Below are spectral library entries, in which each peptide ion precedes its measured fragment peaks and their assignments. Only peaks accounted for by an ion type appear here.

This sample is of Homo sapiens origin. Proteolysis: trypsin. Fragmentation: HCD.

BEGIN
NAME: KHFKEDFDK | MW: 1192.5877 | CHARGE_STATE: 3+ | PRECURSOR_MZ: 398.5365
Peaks
110.0711/668 <immonium H>
120.0805/443 <immonium F>
129.1021/1000 <y_1-H2O>
130.0860/291 <y_1-NH3>
147.1127/298 <y_1>
249.1340/143 <b_2-NH3>
257.1397/128 <internal HF-CO>
262.1393/228 <y_2>
266.1638/58 <b_2>
276.1698/63 <internal FK>
285.1357/209 <internal HF>
355.8385/110 <y_8+++>
391.1877/60 <y_6++>
392.8596/174 <p-NH3+++>
393.1945/193 <b_6++>
409.2070/144 <y_3>
413.2308/74 <b_3>
464.7218/107 <y_7++>
524.2366/203 <y_4>
533.2523/732 <y_8++>
635.2648/107 <y_5-H2O>
653.2744/200 <y_5>
781.3712/183 <y_6>
928.4423/197 <y_7>
END
Certainty: secure, 99%

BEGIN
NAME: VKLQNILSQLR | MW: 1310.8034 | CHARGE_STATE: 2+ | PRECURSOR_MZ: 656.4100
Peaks
175.1192/153 <y_1>
228.1709/459 <b_2>
242.1500/60 <internal LQ>
288.2033/92 <y_2>
323.2445/96 <b_3-H2O>
341.2552/200 <b_3>
416.2596/81 <y_3>
503.2943/436 <y_4>
566.3328/62 <b_5-NH3>
606.8765/128 <y_10++>
616.3784/608 <y_5>
647.9015/67 <p-NH3++>
679.4154/57 <b_6-NH3>
696.4412/104 <b_6>
729.4619/189 <y_6>
809.5249/80 <b_7>
843.5058/480 <y_7>
971.5643/555 <y_8>
1084.6482/1000 <y_9>
END
Certainty: secure, 99%

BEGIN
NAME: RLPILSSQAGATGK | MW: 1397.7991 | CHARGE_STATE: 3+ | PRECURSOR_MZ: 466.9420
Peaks
101.0715/130 <immonium Q>
129.1024/1000 <y_1-H2O>
130.0868/195 <y_1-NH3>
147.1128/212 <y_1>
175.1192/354 <b_3-H2O++>
204.1342/105 <y_2>
270.1917/131 <b_2>
288.2029/94 <b_5-H2O++>
305.1817/116 <y_3>
433.2405/110 <y_5>
452.3333/155 <a_4>
480.3289/370 <b_4>
504.2776/134 <y_6>
565.4183/88 <a_5>
593.4111/102 <b_5>
END
Certainty: secure, 99%